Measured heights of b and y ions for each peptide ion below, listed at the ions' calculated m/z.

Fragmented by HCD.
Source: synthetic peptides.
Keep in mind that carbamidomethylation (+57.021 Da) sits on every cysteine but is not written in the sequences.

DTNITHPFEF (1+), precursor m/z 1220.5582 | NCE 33
```
[166.086,71] "y1"
[217.082,182] "b2"
[295.129,85] "y2"
[331.125,999] "b3"
[442.197,144] "y3"
[444.209,621] "b4"
[539.250,711] "y4"
[545.257,858] "b5"
[676.309,248] "y5"
[682.315,720] "b6"
[777.357,114] "y6"
[779.368,75] "b7"
[1055.479,69] "b9"
```

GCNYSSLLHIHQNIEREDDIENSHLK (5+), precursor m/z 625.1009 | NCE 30
```
[147.113,111] "y1"
[218.059,558] "b2"
[260.197,116] "y2"
[332.102,41] "b3"
[495.166,50] "b4"
[598.331,177] "y5"
[659.652,96] "y16^3"
[678.331,38] "y11^2"
[727.373,205] "y6"
[742.852,101] "y12^2"
[743.033,432] "y18^3"
[761.347,50] "b19^3"
[780.728,292] "y19^3"
[818.423,271] "y20^3"
[840.457,123] "y7"
[847.433,481] "y21^3"
[856.416,130] "y14^2"
[876.444,999] "y22^3"
[920.445,211] "y15^2"
[988.975,305] "y16^2"
[1045.517,114] "y17^2"
[1114.046,112] "y18^2"
```

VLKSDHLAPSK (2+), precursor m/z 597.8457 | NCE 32
```
[147.113,180] "y1"
[213.160,200] "b2"
[234.145,165] "y2"
[331.198,999] "y3"
[340.690,11] "b6^2"
[341.255,16] "b3"
[397.232,11] "b7^2"
[402.235,340] "y4"
[427.722,40] "y8^2"
[428.287,48] "b4"
[432.751,31] "b8^2"
[481.277,10] "b9^2"
[491.769,930] "y9^2"
[515.319,90] "y5"
[524.793,22] "b10^2"
[543.314,82] "b5"
[548.311,475] "y10^2"
[680.373,79] "b6"
[767.405,124] "y7"
[793.457,157] "b7"
[854.437,691] "y8"
[864.494,501] "b8"
[961.547,22] "b9"
[982.532,628] "y9"
[1048.579,38] "b10"
[1095.616,66] "y10"
```

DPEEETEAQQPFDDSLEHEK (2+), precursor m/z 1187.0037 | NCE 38
```
[213.087,500] "b2"
[342.130,694] "b3"
[413.214,669] "y3"
[471.172,645] "b4"
[542.257,196] "y4"
[600.215,404] "b5"
[701.262,160] "b6"
[742.373,318] "y6"
[830.305,147] "b7"
[857.400,341] "y7"
[1216.548,999] "y10"
```

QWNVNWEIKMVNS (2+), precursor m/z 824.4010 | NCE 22
```
[220.093,999] "y2"
[315.145,480] "b2"
[319.161,189] "y3"
[429.188,225] "b3"
[450.202,223] "y4"
[528.257,383] "b4"
[578.297,938] "y5"
[599.804,57] "b9^2"
[642.299,225] "b5"
[665.324,781] "b10^2"
[691.381,396] "y6"
[714.858,880] "b11^2"
[771.880,700] "b12^2"
[820.423,581] "y7"
[828.379,200] "b6"
[957.421,159] "b7"
[1006.503,547] "y8"
[1070.505,462] "b8"
[1120.546,900] "y9"
[1198.600,51] "b9"
[1219.614,225] "y10"
[1329.641,238] "b10"
[1333.657,426] "y11"
[1428.709,397] "b11"
```

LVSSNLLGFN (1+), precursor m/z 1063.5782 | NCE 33
```
[133.061,161] "y1"
[213.160,517] "b2"
[280.129,269] "y2"
[300.192,316] "b3"
[337.151,134] "y3"
[387.224,61] "b4"
[450.235,284] "y4"
[501.267,893] "b5"
[563.319,109] "y5"
[614.351,999] "b6"
[727.435,128] "b7"
[784.456,83] "b8"
[931.525,23] "b9"
```

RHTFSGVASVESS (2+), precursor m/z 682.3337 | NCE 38
```
[106.050,430] "y1"
[193.082,519] "y2"
[294.167,137] "b2"
[322.124,66] "y3"
[343.672,541] "b6^2"
[393.206,860] "b7^2"
[395.215,91] "b3"
[428.725,583] "b8^2"
[472.241,273] "b9^2"
[542.283,150] "b4"
[629.315,130] "b5"
[686.337,999] "b6"
[785.405,754] "b7"
[856.442,518] "b8"
[943.474,758] "b9"
[1042.543,270] "b10"
[1070.500,66] "y11"
[1171.585,191] "b11"
```

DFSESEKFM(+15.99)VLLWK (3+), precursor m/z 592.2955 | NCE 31
```
[147.113,270] "y1"
[263.103,378] "b2"
[333.192,243] "y2"
[350.135,64] "b3"
[446.276,134] "y3"
[540.817,94] "y8^2"
[559.360,70] "y4"
[605.339,62] "y9^2"
[648.855,434] "y10^2"
[713.376,160] "y11^2"
[756.892,999] "y12^2"
[952.532,111] "y7"
[1080.627,40] "y8"
```

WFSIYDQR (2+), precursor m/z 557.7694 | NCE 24
```
[175.119,13] "y1"
[303.178,194] "y2"
[334.155,235] "b2"
[391.196,2] "y6^2"
[418.204,43] "y3"
[421.187,68] "b3"
[464.730,9] "y7^2"
[534.271,10] "b4"
[581.268,200] "y4"
[694.352,140] "y5"
[781.384,999] "y6"
[812.361,16] "b6"
[928.452,192] "y7"
```

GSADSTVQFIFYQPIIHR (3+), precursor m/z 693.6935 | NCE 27
```
[145.061,308] "b2"
[175.119,79] "y1"
[216.098,140] "b3"
[312.178,163] "y2"
[318.203,212] "y5^2"
[331.125,239] "b4"
[418.157,77] "b5"
[425.262,120] "y3"
[463.764,51] "y7^2"
[537.298,82] "y8^2"
[593.840,49] "y9^2"
[618.273,33] "b7"
[635.399,999] "y5"
[667.374,179] "y10^2"
[731.404,298] "y11^2"
[746.332,65] "b8"
[763.457,261] "y6"
[780.938,338] "y12^2"
[831.462,314] "y13^2"
[874.978,417] "y14^2"
[893.400,65] "b9"
[926.521,312] "y7"
[932.491,521] "y15^2"
[968.010,231] "y16^2"
[1006.484,53] "b10"
[1073.589,453] "y8"
[1153.552,50] "b11"
[1186.673,153] "y9"
[1333.742,91] "y10"
[1461.800,30] "y11"
```